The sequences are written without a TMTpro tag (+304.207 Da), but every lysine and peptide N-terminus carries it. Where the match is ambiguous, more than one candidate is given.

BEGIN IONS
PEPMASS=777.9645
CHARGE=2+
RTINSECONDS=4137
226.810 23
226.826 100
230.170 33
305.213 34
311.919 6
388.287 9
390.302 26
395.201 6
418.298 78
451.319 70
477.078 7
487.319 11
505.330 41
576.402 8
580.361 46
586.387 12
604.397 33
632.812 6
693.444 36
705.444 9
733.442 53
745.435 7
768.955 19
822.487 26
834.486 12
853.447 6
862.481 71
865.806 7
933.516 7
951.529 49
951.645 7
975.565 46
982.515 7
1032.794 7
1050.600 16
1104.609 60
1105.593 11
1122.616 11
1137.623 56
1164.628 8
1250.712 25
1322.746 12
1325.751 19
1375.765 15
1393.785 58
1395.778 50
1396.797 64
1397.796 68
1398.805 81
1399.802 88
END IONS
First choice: LSVEELEK
Chance of being right: 0.99
Modifications: only the fixed ones
Chemical formula: C57[13C]14H121N11[15N]4O22
Error: -1.1 ppm
Backbone bonds with an ion: 7 of 7
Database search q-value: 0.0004
From protein: Low specificity L-threonine aldolase protein (lta, Q6MM36)
Location: 113-120
Species: Bdellovibrio bacteriovorus
Neutral mass: 1553.914 Da
Ion assignments: 451.319 (y1 +K), 580.361 (y2 +E), 693.444 (y3 +L), 822.487 (y4 +E), 951.529 (y5 +E), 1050.600 (y6 +V), 1137.623 (y7 +S), 418.298 (b1 +L), 505.330 (b2 +S), 604.397 (b3 +V), 733.442 (b4 +E), 862.481 (b5 +E), 975.565 (b6 +L), 1104.609 (b7 +E), 933.516 (y5-H2O), 487.319 (b2-H2O), 586.387 (b3-H2O), 390.302 (a1), 576.402 (a3), 705.444 (a4), 834.486 (a5), 768.955 (precursor-H2O²⁺), 305.213 (cleaved tag)

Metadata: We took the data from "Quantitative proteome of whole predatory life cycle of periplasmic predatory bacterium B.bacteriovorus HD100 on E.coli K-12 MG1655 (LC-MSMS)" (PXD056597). Source organism: Bdellovibrio bacteriovorus HD100. Conditions of this sample: strain: HD100 and K-12 MG1655; material: cell pellet; genotype: wild type; medium: Ca/HEPES buffer. Protease used: trypsin. The spectra were recorded on Orbitrap Fusion Lumos.